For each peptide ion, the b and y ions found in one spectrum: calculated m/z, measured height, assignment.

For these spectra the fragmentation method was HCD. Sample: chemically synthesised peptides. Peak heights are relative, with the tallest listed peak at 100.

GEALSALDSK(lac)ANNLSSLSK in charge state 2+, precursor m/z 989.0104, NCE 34
258.108 <100.0> <b3>; 187.071 <70.7> <b2>; 1335.675 <39.9> <y12>; 933.500 <37.9> <y9>; 521.293 <36.9> <y5>
1220.648 <35.4> <y11>; 234.145 <29.5> <y2>; 862.463 <28.7> <y8>; 1448.759 <26.7> <y13>; 434.261 <24.9> <y4>
634.377 <20.9> <y6>; 1606.828 <16.1> <y15>; 642.346 <13.8> <b7>; 748.420 <13.4> <y7>; 529.262 <13.4> <b6>
1133.616 <12.4> <y10>; 371.193 <11.3> <b4>; 1519.796 <9.7> <y14>; 458.225 <9.3> <b5>; 147.113 <8.9> <y1>
347.229 <5.9> <y3>

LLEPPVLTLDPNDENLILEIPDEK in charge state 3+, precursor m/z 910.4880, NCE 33
488.235 <100.0> <y4>; 843.446 <38.7> <y7>; 601.319 <26.7> <y5>; 956.530 <22.3> <y8>; 227.175 <21.7> <b2>
276.155 <19.9> <y2>; 762.476 <18.0> <b7>; 730.362 <15.4> <y6>; 649.392 <13.4> <b6>; 147.113 <12.0> <y1>
356.218 <10.6> <b3>; 771.388 <7.5> <y13++>; 1069.614 <7.1> <y9>; 1183.657 <4.3> <y10>; 1091.635 <4.2> <b10>
391.182 <4.1> <y3>

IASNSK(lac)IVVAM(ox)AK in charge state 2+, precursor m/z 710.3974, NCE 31
218.150 <100.0> <y2>; 147.113 <75.8> <y1>; 634.359 <72.8> <y6>; 747.443 <64.2> <y7>; 436.222 <40.8> <y4>
535.291 <37.6> <y5>; 185.128 <35.8> <b2>; 947.559 <18.6> <y8>; 365.185 <18.2> <y3>; 1235.666 <17.3> <y11>
272.160 <14.7> <b3>; 984.572 <6.9> <b9>; 517.799 <6.1> <y9++>; 1148.634 <6.0> <y10>; 386.203 <5.7> <b4>
528.308 <5.2> <b10++>; 1306.703 <4.9> <y12>; 786.436 <3.5> <b7>; 673.352 <2.5> <b6>; 637.345 <2.4> <b12++>
1034.591 <1.0> <y9>

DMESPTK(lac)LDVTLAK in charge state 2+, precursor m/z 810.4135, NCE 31
247.075 <100.0> <b2>; 579.342 <71.2> <y10++>; 1157.678 <61.6> <y10>; 218.150 <56.4> <y2>; 759.461 <48.8> <y7>
376.117 <46.7> <b3>; 432.282 <36.5> <y4>; 959.577 <36.2> <y8>; 147.113 <35.1> <y1>; 622.858 <32.8> <y11++>
646.377 <31.1> <y6>; 531.350 <22.5> <y5>; 331.234 <18.0> <y3>; 1244.710 <15.5> <y11>; 463.149 <14.7> <b4>
530.816 <8.9> <y9++>; 1060.625 <7.3> <y9>; 1373.752 <7.3> <y12>; 560.202 <5.5> <b5>; 480.292 <4.9> <y8++>
701.842 <3.5> <b12++>; 974.450 <2.0> <b8>

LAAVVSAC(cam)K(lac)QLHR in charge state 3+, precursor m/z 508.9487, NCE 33
185.128 <100.0> <b2>; 175.119 <50.4> <y1>; 312.178 <47.1> <y2>; 256.166 <41.1> <b3>; 553.320 <37.5> <y4>
753.437 <36.3> <y5>; 425.262 <24.2> <y3>; 355.234 <5.9> <b4>; 377.222 <2.1> <y5++>

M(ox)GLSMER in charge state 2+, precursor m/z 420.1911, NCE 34
175.119 <100.0> <y1>; 522.234 <72.7> <y4>; 692.340 <18.1> <y6>; 304.162 <16.9> <y2>; 435.202 <15.0> <y3>
205.064 <11.7> <b2>; 635.318 <10.1> <y5>

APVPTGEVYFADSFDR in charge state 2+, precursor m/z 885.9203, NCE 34
1503.675 <100.0> <y13>; 169.097 <70.4> <b2>; 1020.442 <56.6> <y8>; 524.246 <40.5> <y4>; 1305.575 <39.2> <y11>
1119.510 <31.8> <y9>; 1406.622 <31.8> <y12>; 857.379 <30.5> <y7>; 175.119 <22.0> <y1>; 752.341 <20.2> <y13++>
710.310 <17.7> <y6>; 1602.743 <13.3> <y14>; 268.166 <10.7> <b3>; 1248.553 <9.4> <y10>; 639.273 <8.2> <y5>
365.218 <2.0> <b4>; 437.214 <1.7> <y3>; 290.146 <1.7> <y2>; 652.330 <1.4> <b7>; 801.875 <1.3> <y14++>
466.266 <1.1> <b5>; 751.398 <1.0> <b8>; 1247.594 <0.6> <b12>

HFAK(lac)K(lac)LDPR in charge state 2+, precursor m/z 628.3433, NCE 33
272.172 <100.0> <y2>; 984.515 <23.8> <b7>; 175.119 <14.3> <y1>; 285.135 <14.3> <b2>; 971.552 <9.1> <y7>
556.288 <6.5> <b4>; 1118.620 <5.9> <y8>; 756.404 <5.0> <b5>; 869.488 <2.6> <b6>; 356.172 <2.5> <b3>
700.399 <2.2> <y5>; 900.515 <1.5> <y6>; 500.283 <1.0> <y4>

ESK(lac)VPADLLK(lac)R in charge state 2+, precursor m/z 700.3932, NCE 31
884.520 <100.0> <y7>; 417.198 <26.9> <b3>; 175.119 <12.3> <y1>; 442.764 <11.9> <y7++>; 983.588 <10.0> <y8>
400.195 <9.1> <b7++>; 601.403 <6.9> <y4>; 516.266 <5.1> <b4>; 716.430 <3.4> <y5>; 375.235 <3.4> <y2>
613.337 <1.3> <b10++>; 787.467 <1.2> <y6>; 513.279 <0.9> <b9++>; 492.298 <0.9> <y8++>; 488.319 <0.7> <y3>
1183.704 <0.7> <y9>; 217.082 <0.6> <b2>; 592.356 <0.4> <y9++>; 394.237 <0.3> <y6++>; 1225.667 <0.3> <b10>